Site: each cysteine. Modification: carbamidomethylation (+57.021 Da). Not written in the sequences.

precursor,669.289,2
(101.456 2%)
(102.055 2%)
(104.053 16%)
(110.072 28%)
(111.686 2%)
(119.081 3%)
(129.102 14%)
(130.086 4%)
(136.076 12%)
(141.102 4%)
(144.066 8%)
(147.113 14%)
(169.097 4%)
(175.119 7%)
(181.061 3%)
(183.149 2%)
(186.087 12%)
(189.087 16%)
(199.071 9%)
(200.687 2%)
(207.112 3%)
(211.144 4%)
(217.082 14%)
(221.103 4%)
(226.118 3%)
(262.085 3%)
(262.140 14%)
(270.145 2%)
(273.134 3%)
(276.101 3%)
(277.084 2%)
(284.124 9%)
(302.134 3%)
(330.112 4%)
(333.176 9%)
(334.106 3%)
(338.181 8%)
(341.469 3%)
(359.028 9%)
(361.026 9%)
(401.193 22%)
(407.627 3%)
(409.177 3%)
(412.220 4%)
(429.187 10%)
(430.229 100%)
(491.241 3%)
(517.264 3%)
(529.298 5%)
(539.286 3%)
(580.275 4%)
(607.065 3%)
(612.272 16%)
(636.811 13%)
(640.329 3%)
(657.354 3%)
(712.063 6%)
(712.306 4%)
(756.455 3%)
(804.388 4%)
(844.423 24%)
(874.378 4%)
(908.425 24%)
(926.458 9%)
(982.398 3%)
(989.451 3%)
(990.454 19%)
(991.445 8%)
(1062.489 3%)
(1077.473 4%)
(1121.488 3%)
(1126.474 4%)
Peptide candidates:
1. DTMGEM[+15.9949]QVPADK - confident, 99%
Chemical formula: C53H88N14O22S2; Monoisotopic mass: 1336.5639 Da; Explained intensity: 49%; Bond coverage: 9 of 11; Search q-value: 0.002; Observed mass: 1336.563 Da; Order not fixed by the main ion series: D1-T2, G4-E5
Identified fragments: imm. E at 102.055 | imm. M at 104.053 | y1-H2O at 129.102 | y1-NH3 at 130.086 | internal PA-CO at 141.102 | y1 at 147.113 | internal PA at 169.097 | a2 at 189.087 | b2-H2O at 199.071 | b2 at 217.082 | y2 at 262.140 | internal M[+15.9949]Q at 276.101 | internal EM[+15.9949] at 277.084 | internal PAD at 284.124 | b3-H2O at 330.112 | y3 at 333.176 | internal GEM[+15.9949] at 334.106 | y4-H2O at 412.220 | y4 at 430.229 | y5 at 529.298 | y6-NH3 at 640.329 | y6 at 657.354 | y7 at 804.388 | y9-CH4SO at 926.458 | y9 at 990.454 | y10 at 1121.488

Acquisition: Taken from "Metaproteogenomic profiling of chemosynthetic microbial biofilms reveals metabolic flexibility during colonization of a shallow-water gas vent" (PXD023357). Experimental condition: organism: microbial mat metagenome (Epsilon- and Gammaproteobacteria); material: filamentous microbial biofilm; setting: shallow-water marine gas vent, about 3 m depth; extract: total protein, Laemmli buffer and urea, in-gel trypsin digest; method: label-free nanoLC-MS/MS, C18, Q Exactive HF, data-dependent acquisition. The peptides result from digestion with trypsin.